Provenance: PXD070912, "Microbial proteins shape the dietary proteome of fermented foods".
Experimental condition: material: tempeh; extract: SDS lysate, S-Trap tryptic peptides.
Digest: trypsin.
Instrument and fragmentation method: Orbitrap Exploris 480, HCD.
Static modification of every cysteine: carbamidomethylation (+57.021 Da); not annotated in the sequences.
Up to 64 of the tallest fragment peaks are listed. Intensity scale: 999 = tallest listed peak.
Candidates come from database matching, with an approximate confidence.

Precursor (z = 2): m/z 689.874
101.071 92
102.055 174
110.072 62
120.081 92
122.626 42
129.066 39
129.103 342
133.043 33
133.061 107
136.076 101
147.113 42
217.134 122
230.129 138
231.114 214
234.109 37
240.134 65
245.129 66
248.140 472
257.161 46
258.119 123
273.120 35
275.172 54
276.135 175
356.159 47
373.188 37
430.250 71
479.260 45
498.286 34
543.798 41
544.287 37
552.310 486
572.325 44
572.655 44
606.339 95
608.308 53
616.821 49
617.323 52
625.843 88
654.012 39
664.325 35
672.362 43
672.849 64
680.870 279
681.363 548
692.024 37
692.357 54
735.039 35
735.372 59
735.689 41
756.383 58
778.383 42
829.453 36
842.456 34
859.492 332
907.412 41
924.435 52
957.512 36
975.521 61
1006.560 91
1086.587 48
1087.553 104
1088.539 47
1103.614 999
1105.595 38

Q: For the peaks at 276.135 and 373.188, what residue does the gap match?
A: The gap comes to 97.053. The residue that fits is proline (P), residue mass 97.053.

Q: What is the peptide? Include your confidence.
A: QFPFPRPPHQK
Match confidence: secure

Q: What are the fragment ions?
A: 101.071 a1, 110.072 imm H, 120.081 imm F, 129.103 y1-H2O, 147.113 y1, 217.134 int(FP-CO), 245.129 int(FP), 248.140 a2, 257.161 y2-H2O, 275.172 y2, 276.135 b2, 356.159 b3-NH3, 373.188 b3, 430.250 y7²⁺, 498.286 int(PFPR), 543.798 y9-NH3²⁺, 552.310 y9²⁺, 606.339 y5, 608.308 b10-NH3²⁺, 616.821 b10²⁺, 617.323 b10²⁺ isotope, 625.843 y10²⁺, 680.870 prec-H2O²⁺, 681.363 prec-NH3²⁺, 756.383 b6-NH3, 859.492 y7, 1006.560 y8, 1086.587 y9-NH3, 1087.553 b9-NH3, 1103.614 y9

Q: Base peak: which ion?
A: For m/z 1103.614, the assignment is y9: the last 9 residues (PFPRPPHQK), charge 1+.

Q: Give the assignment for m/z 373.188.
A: At m/z 373.188: b3, corresponding to the first 3 residues (QFP), charge 1+.